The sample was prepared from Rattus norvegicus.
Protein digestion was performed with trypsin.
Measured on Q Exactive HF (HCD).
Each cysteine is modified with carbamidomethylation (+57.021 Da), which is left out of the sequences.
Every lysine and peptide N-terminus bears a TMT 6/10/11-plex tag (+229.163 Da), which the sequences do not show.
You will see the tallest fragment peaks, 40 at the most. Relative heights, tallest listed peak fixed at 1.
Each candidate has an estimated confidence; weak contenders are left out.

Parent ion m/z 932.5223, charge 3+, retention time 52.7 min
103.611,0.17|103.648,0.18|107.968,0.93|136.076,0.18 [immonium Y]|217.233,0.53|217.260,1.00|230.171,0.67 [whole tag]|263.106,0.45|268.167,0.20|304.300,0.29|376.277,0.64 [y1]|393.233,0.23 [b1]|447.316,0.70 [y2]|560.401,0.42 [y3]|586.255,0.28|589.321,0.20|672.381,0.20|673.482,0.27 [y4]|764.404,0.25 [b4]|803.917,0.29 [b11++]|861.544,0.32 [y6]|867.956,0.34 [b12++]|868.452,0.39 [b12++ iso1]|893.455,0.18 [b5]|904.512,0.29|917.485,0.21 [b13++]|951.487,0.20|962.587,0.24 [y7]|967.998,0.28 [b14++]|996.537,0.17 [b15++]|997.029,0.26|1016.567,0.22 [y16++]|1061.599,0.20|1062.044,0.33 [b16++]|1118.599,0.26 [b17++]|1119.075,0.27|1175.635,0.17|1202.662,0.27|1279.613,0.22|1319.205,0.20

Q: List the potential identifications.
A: YLEEERPFAIEQVTGMLLAK
Posterior probability: 99%
Not ruled out: none in contention

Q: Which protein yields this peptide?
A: Heat shock 70kDa protein 4-like (Predicted), isoform CRA_a (Hspa4l_predicted, A6II31), residues 105 to 124 (shared; other genes: 1).